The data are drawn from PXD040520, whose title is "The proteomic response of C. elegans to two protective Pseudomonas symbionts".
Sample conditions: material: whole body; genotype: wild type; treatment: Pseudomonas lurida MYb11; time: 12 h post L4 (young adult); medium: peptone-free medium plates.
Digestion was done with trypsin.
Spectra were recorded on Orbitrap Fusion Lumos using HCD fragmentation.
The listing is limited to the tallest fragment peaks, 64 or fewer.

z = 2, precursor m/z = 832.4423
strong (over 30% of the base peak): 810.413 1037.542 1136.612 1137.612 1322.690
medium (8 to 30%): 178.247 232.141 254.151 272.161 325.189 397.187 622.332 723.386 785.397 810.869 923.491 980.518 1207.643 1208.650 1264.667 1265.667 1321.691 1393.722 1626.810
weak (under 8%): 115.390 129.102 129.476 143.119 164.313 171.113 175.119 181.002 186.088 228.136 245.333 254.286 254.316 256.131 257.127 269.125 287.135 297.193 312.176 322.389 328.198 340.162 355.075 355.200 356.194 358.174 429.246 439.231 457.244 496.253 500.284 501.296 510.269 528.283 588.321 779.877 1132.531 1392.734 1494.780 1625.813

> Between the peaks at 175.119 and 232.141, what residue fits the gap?
The spacing comes out at 57.022. That corresponds to glycine (G), residue mass 57.021.

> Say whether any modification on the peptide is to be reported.
No.

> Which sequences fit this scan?
GITAGGAVGGISTGGYIGR
Probability: 99%

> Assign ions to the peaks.
m/z 143.119: a2+
m/z 171.113: b2+
m/z 175.119: y1+
m/z 186.088: int. AGG
m/z 228.136: int. GAV
m/z 232.141: y2+
m/z 254.151: b3-H2O+
m/z 257.127: int. AGGA
m/z 272.161: b3+
m/z 287.135: int. TAGG
m/z 325.189: b4-H2O+
m/z 328.198: y3-NH3+
m/z 429.246: a6+
m/z 439.231: b6-H2O+
m/z 457.244: b6+
m/z 500.284: a7+
m/z 510.269: b7-H2O+
m/z 528.283: b7+
m/z 622.332: y6+
m/z 723.386: y7+
m/z 810.413: y8+
m/z 923.491: y9+
m/z 980.518: y10+
m/z 1037.542: y11+
m/z 1136.612: y12+
m/z 1137.612: y12+ iso1
m/z 1207.643: y13+
m/z 1208.650: y13+ iso1
m/z 1264.667: y14+
m/z 1265.667: y14+ iso1
m/z 1321.691: y15+
m/z 1322.690: y15+ iso1
m/z 1392.734: y16+

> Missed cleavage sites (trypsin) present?
No missed sites.

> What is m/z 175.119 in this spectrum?
m/z: 175.119 | Ion: y1+ | Description: the last residue (R), charge 1+

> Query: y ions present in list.
y1, y2, y6, y7, y8, y9, y10, y11, y12, y13, y14, y15 and y16.